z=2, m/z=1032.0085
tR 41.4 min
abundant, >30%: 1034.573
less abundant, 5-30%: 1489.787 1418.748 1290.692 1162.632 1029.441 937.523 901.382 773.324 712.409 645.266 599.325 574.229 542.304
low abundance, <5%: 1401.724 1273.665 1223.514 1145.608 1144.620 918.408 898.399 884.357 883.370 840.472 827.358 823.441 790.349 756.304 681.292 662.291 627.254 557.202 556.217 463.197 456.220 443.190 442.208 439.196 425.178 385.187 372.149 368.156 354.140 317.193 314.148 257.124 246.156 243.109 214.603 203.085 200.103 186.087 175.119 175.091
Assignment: MAEGGQAQQQPPQLGPGAAAR (confidence 99%)
Modifications: none
Molecular formula: C85H139N29O29S
Calculated mass: 2062.0014 Da
Mass error: +0.5 ppm
Share of listed intensity explained: 89%
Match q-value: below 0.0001
Protein's organism: Mus musculus
Precursor neutral mass: 2062.002 Da
Order not fixed by the main ion series: M1-A2, E3-Q6, P16-A18
Ion assignments: 175.12 [y1], 246.16 [y2], 317.19 [y3], 542.30 [y6], 599.33 [y7], 712.41 [y8], 840.47 [y9], 937.52 [y10], 1034.57 [y11], 1162.63 [y12], 1290.69 [y13], 1418.75 [y14], 1489.79 [y15], 203.09 [b2], 574.23 [b6], 645.27 [b7], 773.32 [b8], 901.38 [b9], 1029.44 [b10], 823.44 [y9-NH3], 1145.61 [y12-NH3], 1273.67 [y13-NH3], 1401.72 [y14-NH3], 556.22 [b6-H2O], 557.20 [b6-NH3], 627.25 [b7-H2O], 756.30 [b8-NH3], 883.37 [b9-H2O], 884.36 [b9-NH3], 175.09 [a2], 186.09 [int(GQ)], 200.10 [int(QA)], 243.11 [int(GGQ)], 257.12 [int(QQ)], 314.15 [int(GGQA)], 372.15 [int(EGGQ)], 456.22 [int(QAQQ)]

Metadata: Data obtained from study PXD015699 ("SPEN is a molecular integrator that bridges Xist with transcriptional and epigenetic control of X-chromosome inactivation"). Sample from Mus musculus. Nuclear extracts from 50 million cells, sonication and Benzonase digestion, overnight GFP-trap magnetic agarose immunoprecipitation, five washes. The sample: material: nuclear extract; extract: GFP-trap immunoprecipitate. The peptides come from proteins digested with trypsin. Tandem mass spectra were obtained on Q Exactive HF-X by means of HCD fragmentation.